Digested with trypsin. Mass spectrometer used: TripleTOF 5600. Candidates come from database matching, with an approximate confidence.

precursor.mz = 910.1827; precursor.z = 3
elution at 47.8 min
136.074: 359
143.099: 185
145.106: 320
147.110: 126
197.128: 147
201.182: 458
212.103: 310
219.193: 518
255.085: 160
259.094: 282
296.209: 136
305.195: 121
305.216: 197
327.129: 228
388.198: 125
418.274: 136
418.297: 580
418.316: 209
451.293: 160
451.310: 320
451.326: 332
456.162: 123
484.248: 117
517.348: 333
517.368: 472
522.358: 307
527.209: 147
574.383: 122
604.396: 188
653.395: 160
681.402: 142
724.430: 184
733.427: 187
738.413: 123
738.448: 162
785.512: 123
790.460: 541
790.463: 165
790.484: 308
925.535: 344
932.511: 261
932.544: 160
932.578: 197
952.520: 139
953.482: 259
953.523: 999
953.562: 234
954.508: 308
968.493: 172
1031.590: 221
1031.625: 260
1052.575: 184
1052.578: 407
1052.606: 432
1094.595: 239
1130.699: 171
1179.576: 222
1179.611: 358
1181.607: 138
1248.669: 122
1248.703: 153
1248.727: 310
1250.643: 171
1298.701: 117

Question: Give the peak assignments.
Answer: 451.310 (y1 +K[iTRAQ8plex]), 522.358 (y2 +A), 653.395 (y3 +M), 724.430 (y4 +A), 968.493 (y6 +DE), 1179.611 (y8 +PN), 1250.643 (y9 +A), 418.297 (b1 +[iTRAQ8plex]-L), 517.368 (b2 +V), 604.396 (b3 +S), 733.427 (b4 +E), 790.460 (b5 +G), 953.523 (b6 +Y), 1052.606 (b7 +V), 1248.703 (b9-H2O), 327.129 (int PND), 527.209 (int PNDEA), 136.074 (Imm-Y)

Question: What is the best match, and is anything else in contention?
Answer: [iTRAQ8plex]-LVSEGYVLTVLAPNDEAMAK[iTRAQ8plex] [99%]